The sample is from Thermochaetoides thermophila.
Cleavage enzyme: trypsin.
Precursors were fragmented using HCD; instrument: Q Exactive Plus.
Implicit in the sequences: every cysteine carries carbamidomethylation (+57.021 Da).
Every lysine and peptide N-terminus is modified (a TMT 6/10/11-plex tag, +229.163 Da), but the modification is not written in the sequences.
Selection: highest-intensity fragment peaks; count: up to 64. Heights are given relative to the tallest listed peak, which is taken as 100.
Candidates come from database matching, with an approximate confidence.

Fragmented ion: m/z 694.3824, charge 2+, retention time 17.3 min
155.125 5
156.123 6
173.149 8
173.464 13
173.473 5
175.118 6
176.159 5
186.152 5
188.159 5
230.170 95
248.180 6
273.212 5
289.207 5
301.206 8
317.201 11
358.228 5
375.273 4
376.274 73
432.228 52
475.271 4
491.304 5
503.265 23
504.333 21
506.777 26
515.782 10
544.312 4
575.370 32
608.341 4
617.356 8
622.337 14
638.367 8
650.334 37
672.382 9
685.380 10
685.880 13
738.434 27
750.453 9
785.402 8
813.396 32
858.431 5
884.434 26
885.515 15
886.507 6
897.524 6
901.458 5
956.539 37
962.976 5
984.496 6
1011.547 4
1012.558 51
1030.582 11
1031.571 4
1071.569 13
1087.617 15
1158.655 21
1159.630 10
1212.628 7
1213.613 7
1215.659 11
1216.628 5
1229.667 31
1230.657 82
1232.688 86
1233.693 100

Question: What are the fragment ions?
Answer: 376.27: y1, 504.33: y2, 575.37: y3, 738.43: y4, 956.54: y6, 1071.57: y7, 317.20: b1, 432.23: b2, 503.27: b3, 650.33: b4, 813.40: b5, 884.43: b6, 289.21: a1, 475.27: a3, 622.34: a4, 785.40: a5, 685.38: parent-H2O++, 230.17: whole tag, 685.88: parent-H2O++ isotope

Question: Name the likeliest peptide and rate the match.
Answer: SDAFYAQK (confidence 0.99)

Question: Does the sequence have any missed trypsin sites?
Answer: It has none.

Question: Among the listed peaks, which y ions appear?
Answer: y1, y2, y3, y4, y6 and y7.

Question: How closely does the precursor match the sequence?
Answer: The error is -3.4 ppm, given a calculated m/z of 694.3847.